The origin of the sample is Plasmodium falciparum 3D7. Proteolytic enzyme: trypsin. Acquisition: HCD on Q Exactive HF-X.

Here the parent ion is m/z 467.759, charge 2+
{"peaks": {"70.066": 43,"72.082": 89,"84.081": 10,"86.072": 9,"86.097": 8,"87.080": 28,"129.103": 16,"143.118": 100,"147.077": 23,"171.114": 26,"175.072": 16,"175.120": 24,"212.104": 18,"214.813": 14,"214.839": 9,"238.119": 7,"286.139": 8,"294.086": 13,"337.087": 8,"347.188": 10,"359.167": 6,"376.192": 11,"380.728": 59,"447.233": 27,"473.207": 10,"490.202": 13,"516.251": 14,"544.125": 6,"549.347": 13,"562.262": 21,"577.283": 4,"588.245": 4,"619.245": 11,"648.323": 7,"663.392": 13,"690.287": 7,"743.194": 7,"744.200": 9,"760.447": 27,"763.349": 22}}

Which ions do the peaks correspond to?
175.120  y1
549.347  y4
663.392  y5
760.447  y6
380.728  y6^2
175.072  b2
147.077  a2
70.066  Imm-P
72.082  Imm-V
84.081  Imm-K-17

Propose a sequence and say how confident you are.
SSPNVFKR - 95%
Another precursor seems to contribute: AVDAETAEK [z=2] - b2 171.114, b3 286.139, y5 577.283, y6 648.323, y7 763.349